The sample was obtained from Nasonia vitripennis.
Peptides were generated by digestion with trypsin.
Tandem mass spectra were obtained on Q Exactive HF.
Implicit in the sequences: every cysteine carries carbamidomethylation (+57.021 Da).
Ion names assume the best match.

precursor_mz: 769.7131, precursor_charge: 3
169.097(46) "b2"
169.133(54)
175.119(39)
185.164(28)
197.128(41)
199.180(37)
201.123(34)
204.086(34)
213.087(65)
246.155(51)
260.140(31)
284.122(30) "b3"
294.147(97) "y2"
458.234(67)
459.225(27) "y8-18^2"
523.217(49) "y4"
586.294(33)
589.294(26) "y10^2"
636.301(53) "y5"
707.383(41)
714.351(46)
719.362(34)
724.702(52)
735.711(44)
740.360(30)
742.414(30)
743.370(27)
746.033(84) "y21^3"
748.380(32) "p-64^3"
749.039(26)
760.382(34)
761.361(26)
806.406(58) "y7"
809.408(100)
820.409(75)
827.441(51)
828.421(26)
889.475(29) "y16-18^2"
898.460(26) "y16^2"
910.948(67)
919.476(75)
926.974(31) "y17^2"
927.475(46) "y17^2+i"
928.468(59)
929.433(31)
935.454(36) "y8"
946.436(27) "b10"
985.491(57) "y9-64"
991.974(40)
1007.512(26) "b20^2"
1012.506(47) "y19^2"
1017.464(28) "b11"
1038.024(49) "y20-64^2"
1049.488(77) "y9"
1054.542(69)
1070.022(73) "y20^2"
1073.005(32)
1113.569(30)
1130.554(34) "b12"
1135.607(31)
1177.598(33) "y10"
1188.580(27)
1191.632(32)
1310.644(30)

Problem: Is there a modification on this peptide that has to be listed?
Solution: Reportable modification: yes; oxidation on M21.

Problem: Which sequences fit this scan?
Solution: APDGNGGLYTALKNEGIINDM(ox)K
Conf.: high, 99%
Probable co-eluting peptide: HTLQNLLSVENQTLQQPDAR/3 at m/z 769.07, with y1 (175.119), y2 (246.155), y4 (458.234), y5 (586.294), b6 (707.383), y6 (714.351), y7 (827.441), b10 (1135.607)